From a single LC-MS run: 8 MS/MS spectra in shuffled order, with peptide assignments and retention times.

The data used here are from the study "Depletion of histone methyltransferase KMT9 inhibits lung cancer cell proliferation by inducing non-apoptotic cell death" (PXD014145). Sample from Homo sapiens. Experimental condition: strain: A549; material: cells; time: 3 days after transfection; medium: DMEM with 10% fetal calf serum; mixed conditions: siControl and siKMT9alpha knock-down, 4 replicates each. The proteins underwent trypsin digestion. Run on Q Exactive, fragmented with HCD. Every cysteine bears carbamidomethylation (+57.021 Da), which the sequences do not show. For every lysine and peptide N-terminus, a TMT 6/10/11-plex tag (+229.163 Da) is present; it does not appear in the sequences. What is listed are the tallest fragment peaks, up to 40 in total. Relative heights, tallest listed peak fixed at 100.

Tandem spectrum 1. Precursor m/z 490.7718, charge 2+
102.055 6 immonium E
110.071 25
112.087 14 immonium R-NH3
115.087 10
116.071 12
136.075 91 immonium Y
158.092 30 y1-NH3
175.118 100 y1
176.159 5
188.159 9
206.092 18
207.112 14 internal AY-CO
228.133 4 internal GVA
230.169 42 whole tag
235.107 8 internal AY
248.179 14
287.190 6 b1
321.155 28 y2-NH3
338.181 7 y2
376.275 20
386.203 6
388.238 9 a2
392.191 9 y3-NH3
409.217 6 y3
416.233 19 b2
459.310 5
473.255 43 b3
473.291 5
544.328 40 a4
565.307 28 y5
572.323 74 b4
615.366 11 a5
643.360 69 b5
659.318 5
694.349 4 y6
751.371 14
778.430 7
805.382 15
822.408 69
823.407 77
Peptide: GEGVAYR [confident]
tR = 16.9 min

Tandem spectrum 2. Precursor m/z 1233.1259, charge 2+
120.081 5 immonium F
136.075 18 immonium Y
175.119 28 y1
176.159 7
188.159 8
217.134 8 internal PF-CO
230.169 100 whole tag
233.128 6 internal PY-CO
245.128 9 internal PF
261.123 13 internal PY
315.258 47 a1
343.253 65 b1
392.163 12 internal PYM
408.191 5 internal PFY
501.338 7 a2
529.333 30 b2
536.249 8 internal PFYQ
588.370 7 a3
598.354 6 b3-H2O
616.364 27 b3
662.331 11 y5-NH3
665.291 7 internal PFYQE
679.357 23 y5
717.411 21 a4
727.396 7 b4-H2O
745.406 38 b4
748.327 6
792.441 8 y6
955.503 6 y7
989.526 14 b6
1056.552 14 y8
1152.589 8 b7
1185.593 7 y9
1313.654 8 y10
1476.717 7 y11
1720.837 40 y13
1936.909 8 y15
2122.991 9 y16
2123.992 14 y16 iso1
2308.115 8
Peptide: IWSEPFYQETYLPYMIR [confident]
tR = 69.2 min

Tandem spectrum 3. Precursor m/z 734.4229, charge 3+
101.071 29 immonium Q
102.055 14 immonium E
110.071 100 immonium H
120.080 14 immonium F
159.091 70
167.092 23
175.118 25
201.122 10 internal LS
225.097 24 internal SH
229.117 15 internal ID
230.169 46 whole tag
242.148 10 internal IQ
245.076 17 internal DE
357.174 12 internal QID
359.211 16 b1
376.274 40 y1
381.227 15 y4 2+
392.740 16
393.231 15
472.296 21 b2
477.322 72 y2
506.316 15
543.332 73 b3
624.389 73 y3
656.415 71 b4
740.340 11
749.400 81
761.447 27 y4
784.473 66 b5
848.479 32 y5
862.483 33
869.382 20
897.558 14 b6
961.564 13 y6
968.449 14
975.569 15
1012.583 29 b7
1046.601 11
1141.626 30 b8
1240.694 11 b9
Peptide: ELAIQIDEVLSHFTK [confident]
tR = 69.0 min

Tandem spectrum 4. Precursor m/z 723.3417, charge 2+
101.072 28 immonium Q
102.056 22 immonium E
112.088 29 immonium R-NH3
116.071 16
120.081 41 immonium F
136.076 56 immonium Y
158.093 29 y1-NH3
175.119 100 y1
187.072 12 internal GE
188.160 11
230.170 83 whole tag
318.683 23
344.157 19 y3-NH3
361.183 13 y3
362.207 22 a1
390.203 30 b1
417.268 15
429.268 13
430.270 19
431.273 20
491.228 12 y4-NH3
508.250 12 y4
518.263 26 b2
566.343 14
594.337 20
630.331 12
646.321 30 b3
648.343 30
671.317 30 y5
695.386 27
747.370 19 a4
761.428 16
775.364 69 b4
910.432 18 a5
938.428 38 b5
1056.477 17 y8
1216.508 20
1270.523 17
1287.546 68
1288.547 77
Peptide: CQQEYFGER [probable]
tR = 27.2 min

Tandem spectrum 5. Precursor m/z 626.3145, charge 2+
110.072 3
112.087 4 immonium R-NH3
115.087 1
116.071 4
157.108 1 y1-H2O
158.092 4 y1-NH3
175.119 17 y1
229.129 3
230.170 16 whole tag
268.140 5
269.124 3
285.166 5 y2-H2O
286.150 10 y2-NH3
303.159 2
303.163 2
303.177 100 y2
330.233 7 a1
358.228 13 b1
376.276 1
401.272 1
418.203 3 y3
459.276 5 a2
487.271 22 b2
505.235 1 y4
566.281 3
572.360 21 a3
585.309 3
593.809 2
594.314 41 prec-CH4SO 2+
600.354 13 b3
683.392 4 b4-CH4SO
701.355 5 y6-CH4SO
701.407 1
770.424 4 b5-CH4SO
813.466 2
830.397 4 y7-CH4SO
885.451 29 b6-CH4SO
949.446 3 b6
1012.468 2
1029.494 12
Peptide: QEIM(ox)SDQR [confident]
tR = 13.7 min

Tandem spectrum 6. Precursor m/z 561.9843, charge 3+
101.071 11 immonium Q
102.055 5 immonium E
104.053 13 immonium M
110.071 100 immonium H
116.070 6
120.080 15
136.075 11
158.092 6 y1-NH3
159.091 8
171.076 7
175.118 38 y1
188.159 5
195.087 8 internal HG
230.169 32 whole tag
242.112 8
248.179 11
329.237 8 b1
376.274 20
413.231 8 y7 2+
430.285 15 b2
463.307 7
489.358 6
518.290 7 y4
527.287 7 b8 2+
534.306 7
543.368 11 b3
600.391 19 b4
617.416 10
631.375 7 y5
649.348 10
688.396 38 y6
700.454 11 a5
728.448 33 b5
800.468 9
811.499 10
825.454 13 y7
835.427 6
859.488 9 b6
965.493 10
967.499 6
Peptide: VTLGQMHGLLTER [confident]
tR = 46.3 min

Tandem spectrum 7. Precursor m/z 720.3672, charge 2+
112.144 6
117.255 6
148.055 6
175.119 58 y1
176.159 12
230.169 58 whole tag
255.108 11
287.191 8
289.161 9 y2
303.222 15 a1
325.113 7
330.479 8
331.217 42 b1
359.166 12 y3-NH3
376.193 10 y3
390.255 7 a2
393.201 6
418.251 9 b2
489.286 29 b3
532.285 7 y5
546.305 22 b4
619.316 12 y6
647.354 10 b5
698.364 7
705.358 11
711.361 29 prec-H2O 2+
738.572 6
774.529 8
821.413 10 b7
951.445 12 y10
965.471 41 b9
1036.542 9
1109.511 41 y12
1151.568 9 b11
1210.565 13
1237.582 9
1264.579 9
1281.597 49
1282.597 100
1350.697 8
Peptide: TSAGTSSSGVSNR [confident]
tR = 11.1 min

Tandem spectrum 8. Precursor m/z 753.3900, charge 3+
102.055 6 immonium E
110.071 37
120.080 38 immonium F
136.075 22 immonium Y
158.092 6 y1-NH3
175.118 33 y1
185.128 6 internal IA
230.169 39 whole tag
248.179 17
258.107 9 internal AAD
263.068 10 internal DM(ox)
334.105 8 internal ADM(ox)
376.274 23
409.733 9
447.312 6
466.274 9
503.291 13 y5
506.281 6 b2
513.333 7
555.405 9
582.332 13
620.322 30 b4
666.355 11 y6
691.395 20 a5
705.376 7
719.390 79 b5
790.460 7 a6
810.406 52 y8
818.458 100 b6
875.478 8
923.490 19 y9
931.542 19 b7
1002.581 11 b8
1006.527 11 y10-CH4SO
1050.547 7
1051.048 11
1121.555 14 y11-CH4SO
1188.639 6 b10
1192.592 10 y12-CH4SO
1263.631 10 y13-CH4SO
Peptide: FEGGVVIAADM(ox)LGSYGSLAR [probable]
tR = 65.0 min